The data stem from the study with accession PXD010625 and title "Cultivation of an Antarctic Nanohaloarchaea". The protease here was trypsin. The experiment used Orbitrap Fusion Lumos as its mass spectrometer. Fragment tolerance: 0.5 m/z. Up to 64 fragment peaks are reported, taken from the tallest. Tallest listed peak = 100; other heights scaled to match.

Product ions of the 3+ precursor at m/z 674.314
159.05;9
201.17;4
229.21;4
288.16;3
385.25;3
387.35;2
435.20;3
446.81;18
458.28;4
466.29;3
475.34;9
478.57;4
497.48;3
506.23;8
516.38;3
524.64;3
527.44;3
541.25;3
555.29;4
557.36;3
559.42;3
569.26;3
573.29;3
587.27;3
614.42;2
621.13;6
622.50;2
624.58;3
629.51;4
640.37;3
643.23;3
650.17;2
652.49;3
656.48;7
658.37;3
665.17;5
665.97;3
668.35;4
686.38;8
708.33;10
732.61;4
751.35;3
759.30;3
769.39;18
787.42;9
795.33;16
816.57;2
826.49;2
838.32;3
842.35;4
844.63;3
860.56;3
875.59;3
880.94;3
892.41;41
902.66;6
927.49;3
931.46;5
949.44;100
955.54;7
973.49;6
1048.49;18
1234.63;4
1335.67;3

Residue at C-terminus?
Arginine, written R.

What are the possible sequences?
1. VEATDGITWVGPSSDAMER, 99%

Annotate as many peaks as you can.
159.05 (immonium W), 229.21 (b2), 435.20 (y3), 446.81 (y8++), 475.34 (y9++), 506.23 (y4), 555.29 (b6-H2O), 573.29 (b6), 658.37 (a7), 686.38 (b7), 708.33 (y6), 769.39 (b8-H2O), 787.42 (b8), 795.33 (y7), 892.41 (y8), 931.46 (y9-H2O), 949.44 (y9), 973.49 (b9), 1048.49 (y10), 1234.63 (y11), 1335.67 (y12)

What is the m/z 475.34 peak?
The m/z 475.34 peak is y9++, meaning the last 9 residues (GPSSDAMER), charge 2+.

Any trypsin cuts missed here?
Missed sites: 0.

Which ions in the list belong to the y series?
y3, y4, y6, y7, y8, y9, y10, y11 and y12.

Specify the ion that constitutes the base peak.
The signal at m/z 949.44 corresponds to y9, namely the last 9 residues (GPSSDAMER), charge 1+.